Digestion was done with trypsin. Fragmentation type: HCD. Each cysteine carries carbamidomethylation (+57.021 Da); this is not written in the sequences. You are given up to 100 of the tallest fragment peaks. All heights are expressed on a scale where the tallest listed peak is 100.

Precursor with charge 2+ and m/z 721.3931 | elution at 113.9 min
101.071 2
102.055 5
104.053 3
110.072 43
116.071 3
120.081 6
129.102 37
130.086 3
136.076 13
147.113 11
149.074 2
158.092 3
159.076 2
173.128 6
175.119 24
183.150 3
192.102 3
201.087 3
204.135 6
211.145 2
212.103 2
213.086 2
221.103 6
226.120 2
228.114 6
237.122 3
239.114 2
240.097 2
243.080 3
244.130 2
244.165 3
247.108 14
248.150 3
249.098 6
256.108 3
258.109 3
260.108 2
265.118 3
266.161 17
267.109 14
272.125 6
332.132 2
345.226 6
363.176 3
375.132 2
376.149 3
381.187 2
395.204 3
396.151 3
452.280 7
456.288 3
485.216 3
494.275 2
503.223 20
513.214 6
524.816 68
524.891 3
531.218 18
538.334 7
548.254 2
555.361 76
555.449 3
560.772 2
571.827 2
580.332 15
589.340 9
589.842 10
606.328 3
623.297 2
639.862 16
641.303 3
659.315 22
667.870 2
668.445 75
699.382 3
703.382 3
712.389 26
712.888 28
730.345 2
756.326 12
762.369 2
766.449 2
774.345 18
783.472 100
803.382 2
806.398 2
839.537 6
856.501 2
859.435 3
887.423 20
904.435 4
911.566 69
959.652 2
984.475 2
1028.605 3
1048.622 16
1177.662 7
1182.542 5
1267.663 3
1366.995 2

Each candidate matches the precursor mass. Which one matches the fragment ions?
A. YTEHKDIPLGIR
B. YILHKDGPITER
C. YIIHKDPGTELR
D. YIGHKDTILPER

(A)

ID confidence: near certain, 99%
Peak annotations: imm. E 102.055; imm. H 110.072; imm. Y 136.076; y1-NH3 158.092; y1 175.119; internal IP-CO 183.150; internal IP 211.145; a2 237.122; internal EH-CO 239.114; internal KD 244.130; b2-H2O 247.108; internal EH-H2O 249.098; b2 265.118; internal HK 266.161; internal EH 267.109; y3 345.226; b3-H2O 376.149; internal HKD 381.187; internal EHK 395.204; y8++ 456.288; internal HKDI 494.275; a4 503.223; b4-H2O 513.214; y9++ 524.816; b4 531.218; y5-NH3 538.334; y5 555.361; y10-H2O++ 580.332; y10++ 589.340; y10++ iso1 589.842; y11++ 639.862; b5-H2O 641.303; b5 659.315; y6 668.445; precursor-H2O++ 712.389; precursor-NH3++ 712.888; b6-H2O 756.326; y7-NH3 766.449; b6 774.345; y7 783.472; a7 859.435; b7 887.423; y8 911.566; b8 984.475; y9 1048.622; y10 1177.662; b11 1267.663